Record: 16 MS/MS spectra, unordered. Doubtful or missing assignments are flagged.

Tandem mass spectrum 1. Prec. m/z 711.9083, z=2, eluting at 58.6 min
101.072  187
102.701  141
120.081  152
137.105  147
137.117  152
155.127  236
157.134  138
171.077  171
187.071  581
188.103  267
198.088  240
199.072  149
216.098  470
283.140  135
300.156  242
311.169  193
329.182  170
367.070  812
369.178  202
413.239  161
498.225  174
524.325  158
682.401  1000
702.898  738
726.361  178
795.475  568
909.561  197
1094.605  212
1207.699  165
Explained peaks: y7 = 682.401 | parent-H2O++ = 702.898 | int. GE = 187.071 | y8 = 795.475 | b2 = 216.098 | a2 = 188.103 | int. LGE = 300.156 | b2-H2O = 198.088 | y1 = 155.127 | b4-NH3 = 369.178 | b3-H2O = 311.169 | a1 = 101.072 | b5-NH3 = 498.225 | b3 = 329.182 | y12 = 1207.699 | int. LGEL = 413.239 | y5 = 524.325 | y1-H2O = 137.117 | b2-NH3 = 199.072
First choice: QSLGELIGTLNAAK[Label:13C(6)15N(2)]
Confidence in the match: probable
Mass error: +3.6 ppm
Neutral mass: 1421.802 Da

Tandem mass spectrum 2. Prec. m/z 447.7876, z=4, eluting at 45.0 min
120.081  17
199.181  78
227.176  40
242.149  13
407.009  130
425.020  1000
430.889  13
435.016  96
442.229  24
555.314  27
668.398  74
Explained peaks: nothing assigned
First choice: none found
Neutral mass: 1787.121 Da

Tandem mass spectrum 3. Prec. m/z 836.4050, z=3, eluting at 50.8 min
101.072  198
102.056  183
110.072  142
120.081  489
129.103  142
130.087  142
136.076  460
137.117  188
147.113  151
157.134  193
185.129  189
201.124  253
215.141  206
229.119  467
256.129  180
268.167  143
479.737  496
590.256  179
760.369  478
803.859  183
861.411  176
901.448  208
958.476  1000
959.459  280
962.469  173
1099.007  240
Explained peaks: y9 = 958.476 | y9++ = 479.737 | Imm-F = 120.081 | y7 = 760.369 | b2 = 229.119 | Imm-Y = 136.076 | b17++ = 959.459 | a2 = 201.124 | b7 = 901.448 | y1 = 185.129 | Imm-E = 102.056 | y15++ = 803.859 | int. PTG = 256.129 | y5 = 590.256 | y8 = 861.411
First choice: DILK[Label:13C(6)15N(2)]EM[Oxidation]FPYEASTPTGISASC[Carbamidomethyl]R[Label:13C(6)15N(4)]
Confidence in the match: probable
Mass error: +3.7 ppm
Neutral mass: 2506.193 Da

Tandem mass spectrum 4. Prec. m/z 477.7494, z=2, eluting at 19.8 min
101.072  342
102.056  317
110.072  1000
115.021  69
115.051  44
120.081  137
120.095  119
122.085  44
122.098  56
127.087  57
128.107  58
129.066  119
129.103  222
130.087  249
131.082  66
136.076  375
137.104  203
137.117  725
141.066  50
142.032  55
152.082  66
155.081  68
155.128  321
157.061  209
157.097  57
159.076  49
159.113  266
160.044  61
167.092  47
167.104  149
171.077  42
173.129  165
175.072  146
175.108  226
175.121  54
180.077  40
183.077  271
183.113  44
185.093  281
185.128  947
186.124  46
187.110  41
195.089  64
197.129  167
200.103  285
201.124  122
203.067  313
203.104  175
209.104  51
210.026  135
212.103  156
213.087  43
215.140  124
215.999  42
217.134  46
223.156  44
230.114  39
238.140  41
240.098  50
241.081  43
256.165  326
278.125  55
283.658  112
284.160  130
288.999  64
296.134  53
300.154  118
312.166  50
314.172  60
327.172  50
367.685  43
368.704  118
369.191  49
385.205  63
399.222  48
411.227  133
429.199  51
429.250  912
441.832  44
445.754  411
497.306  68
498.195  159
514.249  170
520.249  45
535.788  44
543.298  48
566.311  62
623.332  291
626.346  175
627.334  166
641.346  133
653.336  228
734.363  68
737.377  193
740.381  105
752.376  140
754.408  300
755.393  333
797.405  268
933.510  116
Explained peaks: y1 = 185.128 | Imm-Q = 101.072 | y6 = 755.393 | y2 = 256.165 | Imm-E = 102.056 | b2 = 200.103 | b2-NH3 = 183.077 | y6-H2O = 737.377 | y4 = 514.249 | y5 = 627.334 | y3 = 385.205 | y5++ = 314.172 | y6-H2O++ = 369.191
First choice: AQQLEEAR[Label:13C(6)15N(4)]
Confidence in the match: secure
Mass error: +3.8 ppm
Neutral mass: 953.484 Da

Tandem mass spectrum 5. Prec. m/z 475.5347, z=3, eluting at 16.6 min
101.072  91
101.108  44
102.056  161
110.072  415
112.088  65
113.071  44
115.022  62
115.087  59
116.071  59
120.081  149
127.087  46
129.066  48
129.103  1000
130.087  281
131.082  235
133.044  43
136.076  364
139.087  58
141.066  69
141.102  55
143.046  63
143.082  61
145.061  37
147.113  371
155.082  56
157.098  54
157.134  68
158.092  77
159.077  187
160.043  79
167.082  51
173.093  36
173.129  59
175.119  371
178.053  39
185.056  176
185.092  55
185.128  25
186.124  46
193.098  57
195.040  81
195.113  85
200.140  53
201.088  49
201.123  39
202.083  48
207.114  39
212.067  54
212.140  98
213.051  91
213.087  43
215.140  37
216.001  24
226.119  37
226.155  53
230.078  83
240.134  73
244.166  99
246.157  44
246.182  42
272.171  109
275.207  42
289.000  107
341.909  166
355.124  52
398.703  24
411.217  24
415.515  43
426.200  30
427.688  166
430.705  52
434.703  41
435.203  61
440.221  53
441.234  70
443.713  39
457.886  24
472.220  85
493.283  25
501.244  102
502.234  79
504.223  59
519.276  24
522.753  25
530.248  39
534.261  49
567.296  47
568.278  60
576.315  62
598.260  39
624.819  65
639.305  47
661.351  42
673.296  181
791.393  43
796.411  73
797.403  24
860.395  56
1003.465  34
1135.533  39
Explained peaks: y1-H2O = 129.103 | y1 = 147.113 | Imm-Y = 136.076 | y1-NH3 = 130.087 | b2-NH3 = 213.051 | y8-CH4SO++ = 472.220 | b2 = 230.078 | y8++ = 504.223 | y7 = 860.395 | b2-H2O = 212.067 | y7++ = 430.705 | a2 = 202.083 | Imm-K = 101.108 | y2 = 275.207 | y10++ = 598.260
First choice: DNSTM[Oxidation]GYMM[Dioxidation]AKK
Confidence in the match: outside chance
Other possibilities: DNSTM[Oxidation]GYM[Dioxidation]MAKK (outside chance)
Too few site-determining ions to place the modification firmly.
Neutral mass: 1423.582 Da

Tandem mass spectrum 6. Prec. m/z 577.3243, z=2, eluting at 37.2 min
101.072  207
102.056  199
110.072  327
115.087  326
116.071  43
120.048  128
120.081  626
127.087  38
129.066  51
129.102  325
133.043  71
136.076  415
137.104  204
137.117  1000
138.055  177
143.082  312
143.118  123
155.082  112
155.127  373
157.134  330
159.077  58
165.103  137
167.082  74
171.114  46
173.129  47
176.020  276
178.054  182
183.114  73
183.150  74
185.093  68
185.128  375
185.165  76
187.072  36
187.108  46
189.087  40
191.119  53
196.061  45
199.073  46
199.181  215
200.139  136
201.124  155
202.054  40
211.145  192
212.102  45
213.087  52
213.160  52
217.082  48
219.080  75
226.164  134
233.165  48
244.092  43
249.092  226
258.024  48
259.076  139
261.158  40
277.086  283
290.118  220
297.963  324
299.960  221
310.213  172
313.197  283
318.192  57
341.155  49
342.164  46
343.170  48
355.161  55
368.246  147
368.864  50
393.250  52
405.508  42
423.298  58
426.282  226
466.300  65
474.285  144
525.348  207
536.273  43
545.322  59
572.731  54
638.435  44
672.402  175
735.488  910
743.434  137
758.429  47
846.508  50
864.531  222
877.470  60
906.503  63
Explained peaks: y1-H2O = 137.117 | y7 = 735.488 | y1 = 155.127 | a2 = 115.087 | b2 = 143.082 | y3 = 313.197 | y4 = 426.282 | y8 = 864.531 | b3 = 290.118 | y5 = 525.348 | Imm-E = 102.056 | int. PIV = 310.213 | y7++ = 368.246 | y2 = 226.164 | parent-CH4SO++ = 545.322 | int. PIVI = 423.298 | b4-CH4SO = 355.161 | y6 = 638.435
First choice: AAM[Oxidation]EPIVISAK[Label:13C(6)15N(2)]
Confidence in the match: secure
Mass error: +3.2 ppm
Neutral mass: 1152.634 Da

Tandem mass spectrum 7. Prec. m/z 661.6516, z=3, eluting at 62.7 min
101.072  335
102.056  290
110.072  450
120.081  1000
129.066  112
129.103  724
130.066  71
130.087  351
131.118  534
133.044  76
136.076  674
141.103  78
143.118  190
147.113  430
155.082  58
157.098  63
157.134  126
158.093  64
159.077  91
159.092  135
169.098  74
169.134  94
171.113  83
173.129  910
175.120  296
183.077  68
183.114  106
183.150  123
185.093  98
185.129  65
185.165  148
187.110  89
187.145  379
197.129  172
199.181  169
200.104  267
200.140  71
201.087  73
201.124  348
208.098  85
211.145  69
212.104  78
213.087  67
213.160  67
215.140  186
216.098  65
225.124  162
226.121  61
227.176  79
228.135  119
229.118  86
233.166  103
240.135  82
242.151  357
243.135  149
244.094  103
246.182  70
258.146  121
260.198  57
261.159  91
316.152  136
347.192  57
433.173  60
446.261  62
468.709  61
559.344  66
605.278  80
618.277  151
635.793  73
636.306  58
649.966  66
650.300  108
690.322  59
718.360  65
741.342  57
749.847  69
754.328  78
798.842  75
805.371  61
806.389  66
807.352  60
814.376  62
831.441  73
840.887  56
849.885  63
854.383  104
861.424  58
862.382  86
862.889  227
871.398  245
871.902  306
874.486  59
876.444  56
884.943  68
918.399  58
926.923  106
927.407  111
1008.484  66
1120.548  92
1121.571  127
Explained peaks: y1-H2O = 129.103 | y1 = 147.113 | b2 = 242.151 | y1-NH3 = 130.087 | Imm-Q = 101.072 | y15++ isotope = 871.902 | Imm-E = 102.056 | y15++ = 871.398 | y15-NH3++ = 862.889 | b2-NH3 = 225.124 | y2-H2O = 258.146 | y16-NH3++ = 926.923 | y15-H2O++ = 862.382 | y5 = 605.278 | y7 = 831.441 | y2-NH3++ = 130.066 | y13++ = 749.847 | y6 = 718.360 | y14++ = 814.376 | y14-H2O++ = 805.371 | y13-NH3++ = 741.342 | y3 = 347.192
First choice: LQNELDNVSTLLEEAEK + a potassium ion in place of a proton (+37.956 Da) (site open)
Confidence in the match: probable
Neutral mass: 1981.933 Da

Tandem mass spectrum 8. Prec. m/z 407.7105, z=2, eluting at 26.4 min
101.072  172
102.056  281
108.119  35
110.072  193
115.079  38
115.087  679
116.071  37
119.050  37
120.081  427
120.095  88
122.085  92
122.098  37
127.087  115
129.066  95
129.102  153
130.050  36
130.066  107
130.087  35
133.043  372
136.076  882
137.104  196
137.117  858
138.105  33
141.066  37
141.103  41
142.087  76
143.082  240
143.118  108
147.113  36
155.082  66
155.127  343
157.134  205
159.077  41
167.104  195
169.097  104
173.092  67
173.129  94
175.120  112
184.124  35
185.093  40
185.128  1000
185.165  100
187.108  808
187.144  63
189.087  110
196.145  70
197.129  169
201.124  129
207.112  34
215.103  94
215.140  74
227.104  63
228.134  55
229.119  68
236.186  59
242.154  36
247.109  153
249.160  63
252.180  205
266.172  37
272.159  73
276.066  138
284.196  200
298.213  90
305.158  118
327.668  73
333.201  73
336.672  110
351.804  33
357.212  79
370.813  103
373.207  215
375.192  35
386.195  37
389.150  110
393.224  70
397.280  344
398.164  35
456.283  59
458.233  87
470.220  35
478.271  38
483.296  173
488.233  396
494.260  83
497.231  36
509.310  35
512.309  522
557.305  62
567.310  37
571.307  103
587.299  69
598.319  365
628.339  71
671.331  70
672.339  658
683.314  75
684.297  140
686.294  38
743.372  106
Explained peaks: y1 = 185.128 | a2 = 115.087 | y5 = 672.339 | y4 = 512.309 | Imm-C(cam) = 133.043 | y3 = 397.280 | b2 = 143.082 | y2 = 284.196 | y5++ = 336.672 | int. C[Carbamidomethyl]DL = 389.150 | y6 = 743.372 | y5-H2O++ = 327.668
First choice: AAC[Carbamidomethyl]DLVR[Label:13C(6)15N(4)]
Confidence in the match: secure
Mass error: +2.7 ppm
Neutral mass: 813.406 Da

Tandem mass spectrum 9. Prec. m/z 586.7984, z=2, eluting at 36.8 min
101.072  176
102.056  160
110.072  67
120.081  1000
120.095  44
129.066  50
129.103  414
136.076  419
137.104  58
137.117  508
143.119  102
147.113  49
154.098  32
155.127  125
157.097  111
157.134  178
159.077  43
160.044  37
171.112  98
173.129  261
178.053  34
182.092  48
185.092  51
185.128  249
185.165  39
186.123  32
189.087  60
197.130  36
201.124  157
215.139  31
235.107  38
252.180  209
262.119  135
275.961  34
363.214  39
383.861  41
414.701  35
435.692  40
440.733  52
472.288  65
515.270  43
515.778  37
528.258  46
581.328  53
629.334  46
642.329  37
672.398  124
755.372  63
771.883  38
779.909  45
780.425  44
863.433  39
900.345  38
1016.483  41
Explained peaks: Imm-F = 120.081 | y1-H2O = 137.117 | a2 = 129.103 | y2 = 252.180 | Imm-Q = 101.072 | Imm-E = 102.056 | y1 = 155.127 | b2 = 157.097 | y4 = 528.258 | y3-H2O = 363.214
First choice: GVFNVQM[Oxidation]EPK[Label:13C(6)15N(2)]
Confidence in the match: favoured
Neutral mass: 1171.582 Da

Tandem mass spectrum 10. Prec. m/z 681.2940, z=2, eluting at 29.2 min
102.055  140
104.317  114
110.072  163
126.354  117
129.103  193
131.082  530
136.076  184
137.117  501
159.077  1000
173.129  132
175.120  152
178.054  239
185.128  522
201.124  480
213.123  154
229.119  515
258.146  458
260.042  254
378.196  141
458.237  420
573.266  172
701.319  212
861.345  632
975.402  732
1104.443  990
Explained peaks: b2 = 159.077 | y8 = 1104.443 | y7 = 975.402 | a2 = 131.082 | y1 = 185.128 | int. VE = 229.119 | int. VE-CO = 201.124 | b3 = 258.146 | y3 = 458.237 | y4 = 573.266 | Imm-E = 102.055
First choice: SAVENC[Carbamidomethyl]QDSWR[Label:13C(6)15N(4)]
Confidence in the match: secure
Mass error: +2.1 ppm
Neutral mass: 1360.573 Da

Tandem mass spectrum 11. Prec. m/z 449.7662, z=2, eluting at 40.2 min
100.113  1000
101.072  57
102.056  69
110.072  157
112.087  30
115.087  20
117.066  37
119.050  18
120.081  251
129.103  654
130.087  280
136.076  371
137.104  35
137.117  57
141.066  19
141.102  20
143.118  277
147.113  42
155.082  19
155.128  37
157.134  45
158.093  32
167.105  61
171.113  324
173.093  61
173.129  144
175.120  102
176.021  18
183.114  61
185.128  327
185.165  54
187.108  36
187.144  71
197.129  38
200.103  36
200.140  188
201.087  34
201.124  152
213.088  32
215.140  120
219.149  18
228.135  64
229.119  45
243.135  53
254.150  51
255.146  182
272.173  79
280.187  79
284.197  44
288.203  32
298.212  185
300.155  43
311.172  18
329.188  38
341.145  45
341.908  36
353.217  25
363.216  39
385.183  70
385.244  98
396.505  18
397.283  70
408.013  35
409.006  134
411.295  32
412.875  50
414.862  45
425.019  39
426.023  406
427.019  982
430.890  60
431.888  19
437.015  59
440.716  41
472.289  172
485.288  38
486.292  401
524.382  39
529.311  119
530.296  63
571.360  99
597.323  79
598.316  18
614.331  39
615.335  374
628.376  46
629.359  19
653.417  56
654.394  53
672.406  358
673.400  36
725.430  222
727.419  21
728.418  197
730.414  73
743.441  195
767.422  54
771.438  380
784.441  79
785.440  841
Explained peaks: y7 = 785.440 | y4 = 486.292 | y5 = 615.335 | y1 = 185.128 | b2 = 171.113 | a2 = 143.118 | y6 = 728.418 | y2 = 298.212 | y3 = 385.244 | y5-H2O = 597.323 | Imm-E = 102.056 | b3 = 284.197 | int. GLE = 300.155
First choice: IGLETSLR[Label:13C(6)15N(4)]
Confidence in the match: secure
Mass error: +2.2 ppm
Neutral mass: 897.518 Da

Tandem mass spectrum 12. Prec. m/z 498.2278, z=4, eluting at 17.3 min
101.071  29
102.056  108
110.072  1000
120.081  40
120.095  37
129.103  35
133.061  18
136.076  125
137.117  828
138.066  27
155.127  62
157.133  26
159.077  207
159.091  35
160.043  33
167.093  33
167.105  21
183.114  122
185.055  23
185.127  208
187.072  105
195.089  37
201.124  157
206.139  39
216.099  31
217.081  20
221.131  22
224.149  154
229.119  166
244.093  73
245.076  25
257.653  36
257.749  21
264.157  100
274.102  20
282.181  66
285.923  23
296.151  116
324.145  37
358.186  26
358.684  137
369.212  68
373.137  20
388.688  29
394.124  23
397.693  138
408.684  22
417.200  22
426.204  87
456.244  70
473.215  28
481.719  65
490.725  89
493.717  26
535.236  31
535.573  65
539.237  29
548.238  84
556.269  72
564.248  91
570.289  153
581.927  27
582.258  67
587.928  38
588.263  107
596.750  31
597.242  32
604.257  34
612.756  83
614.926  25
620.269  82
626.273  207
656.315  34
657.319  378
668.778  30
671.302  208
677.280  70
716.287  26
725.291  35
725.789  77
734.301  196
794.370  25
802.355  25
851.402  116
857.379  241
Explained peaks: Imm-H = 110.072 | y6 = 657.319 | y1 = 185.127 | int. AS = 159.077 | y17+++ = 626.273 | y13++ = 734.301 | b2 = 229.119 | a2 = 201.124 | int. SK[Label:13C(6)15N(2)] = 224.149 | y5 = 570.289 | y7++ = 397.693 | y8 = 851.402 | Imm-E = 102.056 | int. DA = 187.072 | y15+++ = 564.248 | y9++ = 490.725 | y8++ = 426.204 | y10++ = 548.238 | y11++ = 612.756 | y13-NH3++ = 725.789 | int. NE = 244.093 | y12++ = 677.280 | y4 = 456.244 | y3 = 369.212 | y2 = 282.181 | y9-H2O++ = 481.719 | int. SK[Label:13C(6)15N(2)]-H2O = 206.139 | y16+++ = 587.928 | int. GH = 195.089 | y13-H2O++ = 725.291 | int. GH-CO = 167.093 | int. NE-CO = 216.099 | y14+++ = 535.236 | y7-H2O++ = 388.688 | y10-H2O++ = 539.237 | parent-H2O++++ = 493.717 | y7 = 794.370 | y14++ = 802.355 | int. ED = 245.076 | y8-H2O++ = 417.200 | int. NEE = 373.137 | int. ED-CO = 217.081 | int. DAS = 274.102
First choice: IDASK[Label:13C(6)15N(2)]NEEDEGHSNSSPR[Label:13C(6)15N(4)]
Confidence in the match: secure
Mass error: +1.5 ppm
Neutral mass: 1988.882 Da

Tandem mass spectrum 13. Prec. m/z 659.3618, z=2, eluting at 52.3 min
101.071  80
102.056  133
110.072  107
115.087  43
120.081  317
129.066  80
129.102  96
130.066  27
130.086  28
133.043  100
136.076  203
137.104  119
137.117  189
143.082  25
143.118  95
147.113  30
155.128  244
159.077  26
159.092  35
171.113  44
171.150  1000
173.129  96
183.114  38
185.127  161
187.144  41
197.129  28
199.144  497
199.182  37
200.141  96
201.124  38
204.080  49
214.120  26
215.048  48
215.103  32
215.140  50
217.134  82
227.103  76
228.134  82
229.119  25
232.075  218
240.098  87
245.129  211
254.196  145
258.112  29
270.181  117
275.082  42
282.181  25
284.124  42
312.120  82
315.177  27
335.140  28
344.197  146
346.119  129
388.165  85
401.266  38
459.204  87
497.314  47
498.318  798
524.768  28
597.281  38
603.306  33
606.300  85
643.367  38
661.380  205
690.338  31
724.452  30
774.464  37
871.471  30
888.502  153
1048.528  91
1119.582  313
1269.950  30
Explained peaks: a2 = 171.150 | y4 = 498.318 | b2 = 199.144 | Imm-F = 120.081 | y9 = 1119.582 | y1 = 155.128 | int. AC[Carbamidomethyl] = 232.075 | int. PF = 245.129 | y5 = 661.380 | Imm-Y = 136.076 | y1-H2O = 137.117 | y7 = 888.502 | int. PFV = 344.197 | y2 = 254.196 | int. AC[Carbamidomethyl]N = 346.119 | b3 = 270.181 | Imm-C(cam) = 133.043 | int. NL-CO = 200.141 | int. VA-CO = 143.118 | y8 = 1048.528 | int. AC[Carbamidomethyl]NL = 459.204 | int. C[Carbamidomethyl]NL = 388.165 | int. NL = 228.134 | int. PF-CO = 217.134 | int. AC[Carbamidomethyl]-CO = 204.080 | int. VA = 171.113 | int. C[Carbamidomethyl]N = 275.082 | y3 = 401.266 | y6 = 774.464 | y7-NH3 = 871.471 | y8++ = 524.768
First choice: VVAC[Carbamidomethyl]NLYPFVK[Label:13C(6)15N(2)]
Confidence in the match: secure
Mass error: +3.7 ppm
Neutral mass: 1316.709 Da

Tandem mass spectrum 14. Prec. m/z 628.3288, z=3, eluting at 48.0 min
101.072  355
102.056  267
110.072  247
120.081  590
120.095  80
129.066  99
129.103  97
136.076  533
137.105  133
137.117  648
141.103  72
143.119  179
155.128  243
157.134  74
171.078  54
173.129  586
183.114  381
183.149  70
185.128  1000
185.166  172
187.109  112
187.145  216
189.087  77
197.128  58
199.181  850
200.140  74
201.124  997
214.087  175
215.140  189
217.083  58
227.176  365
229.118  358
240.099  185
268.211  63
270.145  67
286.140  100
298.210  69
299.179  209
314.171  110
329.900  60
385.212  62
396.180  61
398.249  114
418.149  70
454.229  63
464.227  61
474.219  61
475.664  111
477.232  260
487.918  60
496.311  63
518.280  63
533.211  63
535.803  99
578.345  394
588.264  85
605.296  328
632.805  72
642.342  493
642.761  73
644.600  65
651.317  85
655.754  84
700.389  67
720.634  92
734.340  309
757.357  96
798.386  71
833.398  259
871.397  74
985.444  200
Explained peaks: a2 = 199.181 | y1-H2O = 137.117 | y6 = 642.342 | b2 = 227.176 | y1 = 155.128 | y3 = 299.179 | y9 = 985.444 | y4 = 398.249 | y7 = 757.357 | y8 = 871.397 | b7 = 700.389 | b5-H2O = 496.311
First choice: LITSVADVVNNDPM[Oxidation]VGSK[Label:13C(6)15N(2)]
Confidence in the match: secure
Mass error: +2.6 ppm
Neutral mass: 1881.965 Da

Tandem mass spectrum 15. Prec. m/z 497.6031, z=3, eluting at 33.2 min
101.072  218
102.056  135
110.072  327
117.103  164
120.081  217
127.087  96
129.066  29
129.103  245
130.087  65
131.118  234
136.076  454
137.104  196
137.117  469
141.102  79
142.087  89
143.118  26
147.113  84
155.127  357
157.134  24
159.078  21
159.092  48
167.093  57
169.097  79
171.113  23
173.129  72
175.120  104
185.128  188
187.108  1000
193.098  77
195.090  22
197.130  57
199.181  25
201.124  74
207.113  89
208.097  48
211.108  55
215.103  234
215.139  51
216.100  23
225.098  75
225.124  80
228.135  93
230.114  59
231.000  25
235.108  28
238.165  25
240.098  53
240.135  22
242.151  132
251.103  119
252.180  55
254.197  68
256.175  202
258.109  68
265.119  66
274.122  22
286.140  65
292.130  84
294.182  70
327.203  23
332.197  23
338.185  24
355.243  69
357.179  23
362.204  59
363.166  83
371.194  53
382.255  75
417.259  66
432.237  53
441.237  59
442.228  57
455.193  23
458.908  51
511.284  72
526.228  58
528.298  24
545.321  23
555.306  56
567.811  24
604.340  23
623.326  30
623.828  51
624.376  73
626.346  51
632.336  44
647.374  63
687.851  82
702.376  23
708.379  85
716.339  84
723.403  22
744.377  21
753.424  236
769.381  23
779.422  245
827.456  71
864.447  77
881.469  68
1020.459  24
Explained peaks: y1-H2O = 137.117 | y1 = 155.127 | Imm-H = 110.072 | Imm-Q = 101.072 | y2 = 256.175 | Imm-E = 102.056 | b2 = 228.135 | y13-NH3++ = 687.851 | y8 = 827.456 | y3 = 355.243 | b2-NH3 = 211.108 | y12-NH3++ = 623.828 | y12++ = 632.336 | y12-H2O++ = 623.326 | y2-H2O = 238.165 | y11++ = 567.811 | b3 = 357.179
First choice: VQELGHGC[Carbamidomethyl]AALVTK[Label:13C(6)15N(2)]
Confidence in the match: favoured
Neutral mass: 1489.787 Da

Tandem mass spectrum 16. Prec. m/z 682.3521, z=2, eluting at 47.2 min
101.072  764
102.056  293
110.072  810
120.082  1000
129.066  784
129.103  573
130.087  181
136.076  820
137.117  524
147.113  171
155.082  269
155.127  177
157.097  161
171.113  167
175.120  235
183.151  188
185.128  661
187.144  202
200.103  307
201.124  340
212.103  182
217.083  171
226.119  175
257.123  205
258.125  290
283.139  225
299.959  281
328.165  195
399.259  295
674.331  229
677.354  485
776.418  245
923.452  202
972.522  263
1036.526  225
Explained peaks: Imm-Y = 136.076 | b2 = 129.066 | a2 = 101.072 | y1 = 185.128 | y5 = 677.354 | b3 = 200.103 | y3 = 399.259 | y6 = 776.418 | y8 = 1036.526 | b4 = 257.123 | y7 = 923.452 | b5 = 328.165
First choice: GAAGALM[Oxidation]VYDITR[Label:13C(6)15N(4)]
Confidence in the match: secure
Mass error: +4.1 ppm
Neutral mass: 1362.690 Da

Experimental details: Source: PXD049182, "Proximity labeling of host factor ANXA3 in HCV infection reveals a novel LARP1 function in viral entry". The study looks for host proteins near annexin A3 (ANXA3) in hepatitis C virus-infected hepatoma cells, using BioID2 proximity labeling with SILAC quantification. ANXA3-BioID2 or BioID2-only cells, HCV-infected or uninfected, were biotin-labeled. Conditions of this sample: organism: Homo sapiens; hepatitis C virus; strain: Huh7.5; material: cell lysate streptavidin pull-down; extract: biotinylated proteins, streptavidin enrichment, in-gel trypsin digest. Enzyme used for proteolysis: trypsin. Acquisition details: instrument Q Exactive, fragmentation HCD.